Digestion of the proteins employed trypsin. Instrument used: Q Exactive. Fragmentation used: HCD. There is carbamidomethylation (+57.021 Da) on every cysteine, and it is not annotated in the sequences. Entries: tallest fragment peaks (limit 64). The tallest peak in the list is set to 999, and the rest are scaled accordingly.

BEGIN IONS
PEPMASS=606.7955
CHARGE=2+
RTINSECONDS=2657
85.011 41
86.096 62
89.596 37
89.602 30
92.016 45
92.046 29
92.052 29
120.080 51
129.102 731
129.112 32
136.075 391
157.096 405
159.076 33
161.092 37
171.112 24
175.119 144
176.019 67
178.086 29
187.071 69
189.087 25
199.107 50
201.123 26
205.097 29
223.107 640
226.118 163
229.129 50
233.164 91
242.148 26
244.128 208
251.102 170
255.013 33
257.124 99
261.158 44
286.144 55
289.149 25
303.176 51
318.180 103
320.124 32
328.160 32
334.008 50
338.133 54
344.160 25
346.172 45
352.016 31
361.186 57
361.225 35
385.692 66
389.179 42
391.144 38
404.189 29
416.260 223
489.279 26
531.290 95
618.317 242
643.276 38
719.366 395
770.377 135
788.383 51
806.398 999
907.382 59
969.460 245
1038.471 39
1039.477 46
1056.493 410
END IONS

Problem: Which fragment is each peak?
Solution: y1 at 175.119 | y2 at 303.176 | y3 at 416.260 | y4 at 531.290 | y5 at 618.317 | y6 at 719.366 | y7 at 806.398 | y8 at 969.460 | y9 at 1056.493 | b2 at 157.096 | b3 at 244.128 | b10 at 1038.471 | y7-H2O at 788.383 | b3-H2O at 226.118 | b4-H2O at 389.179 | a2 at 129.102 | int. ST-CO at 161.092 | int. ST at 189.087 | int. SY-CO at 223.107 | int. IQ at 242.148 | int. SY at 251.102 | int. SYS-H2O at 320.124 | int. SYS at 338.133 | int. STSD at 391.144 | immonium L/I at 86.096 | immonium R at 129.112 | immonium Y at 136.075 | b10 isotope at 1039.477

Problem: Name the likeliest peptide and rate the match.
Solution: GVSYSTSDIQR (prob. 99%)

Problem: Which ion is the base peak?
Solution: At m/z 806.398: y7, corresponding to the last 7 residues (STSDIQR), charge 1+.

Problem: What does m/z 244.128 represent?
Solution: You are looking at b3 at m/z 244.128, which corresponds to the first 3 residues (GVS), charge 1+.